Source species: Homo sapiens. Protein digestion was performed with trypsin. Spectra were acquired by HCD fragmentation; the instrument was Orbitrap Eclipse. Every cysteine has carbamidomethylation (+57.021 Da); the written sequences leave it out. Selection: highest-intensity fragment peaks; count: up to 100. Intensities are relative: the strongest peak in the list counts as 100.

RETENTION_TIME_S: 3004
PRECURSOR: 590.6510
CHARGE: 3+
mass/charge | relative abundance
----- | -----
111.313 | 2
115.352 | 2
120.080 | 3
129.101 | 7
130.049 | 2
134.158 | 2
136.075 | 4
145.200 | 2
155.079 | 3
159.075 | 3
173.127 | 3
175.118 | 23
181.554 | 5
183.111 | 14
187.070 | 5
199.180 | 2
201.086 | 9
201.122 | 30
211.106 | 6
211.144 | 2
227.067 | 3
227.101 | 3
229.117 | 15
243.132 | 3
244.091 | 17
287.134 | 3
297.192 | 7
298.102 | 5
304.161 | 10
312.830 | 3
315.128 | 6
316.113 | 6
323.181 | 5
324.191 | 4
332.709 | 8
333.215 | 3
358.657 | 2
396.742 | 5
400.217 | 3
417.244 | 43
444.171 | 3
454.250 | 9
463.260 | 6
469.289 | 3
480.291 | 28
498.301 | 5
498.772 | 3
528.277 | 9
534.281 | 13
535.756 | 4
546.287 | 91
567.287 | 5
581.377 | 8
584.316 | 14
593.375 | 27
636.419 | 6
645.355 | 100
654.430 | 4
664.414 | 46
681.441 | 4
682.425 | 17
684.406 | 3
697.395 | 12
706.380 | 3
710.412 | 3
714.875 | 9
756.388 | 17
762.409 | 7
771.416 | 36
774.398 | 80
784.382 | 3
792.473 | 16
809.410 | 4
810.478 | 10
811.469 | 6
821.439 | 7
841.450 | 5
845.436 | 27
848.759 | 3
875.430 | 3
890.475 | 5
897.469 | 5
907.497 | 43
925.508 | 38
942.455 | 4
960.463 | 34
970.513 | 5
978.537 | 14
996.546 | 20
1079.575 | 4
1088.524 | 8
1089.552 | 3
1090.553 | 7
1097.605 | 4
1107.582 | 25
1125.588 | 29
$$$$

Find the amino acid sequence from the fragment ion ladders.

Precursor: m/z 590.6510; charge: 3+; neutral mass: 1768.931 Da.

y fragments, read from the C-terminus, starting with one water and one proton (19.018):
y1 175.118: +156.100 = R
y2 304.161: +129.043 = E
y3 417.244: +113.083 = L/I
y4 546.287: +129.043 = E
y5 645.355: +99.068 = V
y6 774.398: +129.043 = E
y7 845.436: +71.038 = A
y8 960.463: +115.027 = D
y9 1088.524: +128.061 = Q
Last y -> MH+ (whole peptide): 681.41 = a stretch that the mass alone does not identify

b series, read from the N-terminus, starting from a proton (1.007):
b2 229.117: +228.110 = a gap that may be D + L/I, or E + V, or M + P (this step gives no order)
b4 498.301: +269.184 = a gap that may be L/I + R (this step gives no order)
b6 682.425: +184.124 = a gap that may be A + L/I (this step gives no order)
b7 810.478: +128.053 = Q
b8 925.508: +115.030 = D
b9 996.546: +71.038 = A
b10 1125.588: +129.042 = E

Partial sequence: {228.110}{269.184}{184.124}QDAEVELER. L is written for L/I.

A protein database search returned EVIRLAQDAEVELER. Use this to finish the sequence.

- EV: calculated 228.111, observed 228.110
- IR: calculated 269.185, observed 269.184
- LA: calculated 184.121, observed 184.124
Whole peptide: calculated 1768.932 Da, measured 1768.931.

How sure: firm, 99%
Identified fragments: 645.355 [y5] | 546.287 [y4] | 774.398 [y6] | 664.414 [b6-H2O] | 907.497 [b8-H2O] | 417.244 [y3] | 925.508 [b8] | 771.416 [y13++] | 960.463 [y8] | 201.122 [a2] | 1125.588 [b10] | 480.291 [b4-H2O] | 593.375 [b5-H2O] | 845.436 [y7] | 1107.582 [b10-H2O] | 175.118 [y1] | 996.546 [b9] | 756.388 [y6-H2O] | 244.091 [internal QD] | 682.425 [b6] | 792.473 [b7-H2O] | 229.117 [b2] | 978.537 [b9-H2O] | 810.478 [b7] | 304.161 [y2] | 528.277 [y4-H2O] | 714.875 [y12++] | 454.250 [b8-H2O++] | 201.086 [internal AE] | 1088.524 [y9] | 332.709 [b6-H2O++] | 762.409 [y13-H2O++] | 297.192 [b5-H2O++] | 463.260 [b8++] | 315.128 [internal AQD] | 316.113 [internal DAE] | 211.106 [b2-H2O] | 298.102 [internal DAE-H2O] | 323.181 [y5++] | 187.070 [internal DA] | 498.301 [b4] | 396.742 [b7-H2O++] | 942.455 [y8-H2O] | 654.430 [a6] | 324.191 [b3-H2O] | 535.756 [y9-H2O++] | 159.075 [internal DA-CO] | 469.289 [internal RLAQ] | 287.134 [y2-NH3] | 400.217 [y3-NH3] | 498.772 [b9++] | 444.171 [internal QDAE] | 243.132 [internal EL]